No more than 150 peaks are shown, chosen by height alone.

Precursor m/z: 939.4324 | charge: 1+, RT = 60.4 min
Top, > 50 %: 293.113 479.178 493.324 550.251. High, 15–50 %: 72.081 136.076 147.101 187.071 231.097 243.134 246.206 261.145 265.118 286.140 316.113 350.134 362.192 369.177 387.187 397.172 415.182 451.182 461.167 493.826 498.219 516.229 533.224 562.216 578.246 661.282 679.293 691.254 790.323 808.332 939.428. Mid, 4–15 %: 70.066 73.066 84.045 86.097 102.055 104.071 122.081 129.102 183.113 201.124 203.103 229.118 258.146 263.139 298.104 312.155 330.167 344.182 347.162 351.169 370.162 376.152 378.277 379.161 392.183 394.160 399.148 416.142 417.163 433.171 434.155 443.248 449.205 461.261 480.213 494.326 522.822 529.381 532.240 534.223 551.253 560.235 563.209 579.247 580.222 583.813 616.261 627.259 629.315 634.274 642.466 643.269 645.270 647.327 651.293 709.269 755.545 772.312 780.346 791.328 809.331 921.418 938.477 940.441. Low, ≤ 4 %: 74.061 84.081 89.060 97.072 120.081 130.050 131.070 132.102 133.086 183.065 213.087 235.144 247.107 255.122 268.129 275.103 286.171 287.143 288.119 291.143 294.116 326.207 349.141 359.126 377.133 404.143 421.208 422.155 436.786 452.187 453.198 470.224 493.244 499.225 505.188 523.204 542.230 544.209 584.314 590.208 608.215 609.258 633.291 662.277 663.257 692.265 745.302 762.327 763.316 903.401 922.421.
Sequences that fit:
- YEGEVTEL (99%)
Formula: C41H62N8O17 | Calculated monoisotopic mass: 938.4233 Da | Mass error: +1.9 ppm | Cleavages seen: 6 of 7 | Organism: Homo sapiens | Precursor neutral mass: 938.425 Da | Order not fixed by the main ion series: Y1-E2
Fragment matches: {"72.08": "imm(V)", "74.06": "imm(T)", "84.05": "imm(E-H2O)", "86.10": "imm(L/I)", "102.06": "imm(E)", "132.10": "y1+", "136.08": "imm(Y)", "243.13": "y2-H2O+", "261.15": "y2+", "265.12": "a2+", "268.13": "internal GEV-H2O", "286.14": "internal GEV", "287.14": "internal GEV M+1", "293.11": "b2+", "294.12": "b2+ M+1", "298.10": "internal EGE-H2O", "312.16": "internal EVT-H2O", "316.11": "internal EGE", "330.17": "internal EVT", "344.18": "y3-H2O+", "350.13": "b3+", "362.19": "y3+", "387.19": "internal GEVT", "415.18": "internal EGEV", "443.25": "y4-H2O+", "451.18": "a4+", "452.19": "a4+ M+1", "461.17": "b4-H2O+", "461.26": "y4+", "479.18": "b4+", "550.25": "a5+", "551.25": "a5+ M+1", "560.24": "b5-H2O+", "578.25": "b5+", "579.25": "b5+ M+1", "629.32": "y6-H2O+", "647.33": "y6+", "661.28": "b6-H2O+", "679.29": "b6+", "780.35": "a7+", "790.32": "b7-H2O+", "791.33": "b7-H2O+ M+1", "808.33": "b7+", "809.33": "b7+ M+1", "921.42": "p-H2O+", "922.42": "p-H2O+ M+1", "939.43": "p+"}

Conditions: Sampled organism(s): Homo sapiens. Recorded for this sample: strain: HMy2.C1R transfected with HLA-B*40:02; material: B lymphoblastoid cells; extract: HLA class I-bound peptides (W6/32 immunoaffinity, acid elution). The samples were not digested with a protease. The fragmentation method was HCD, and the measurements were made on Q Exactive.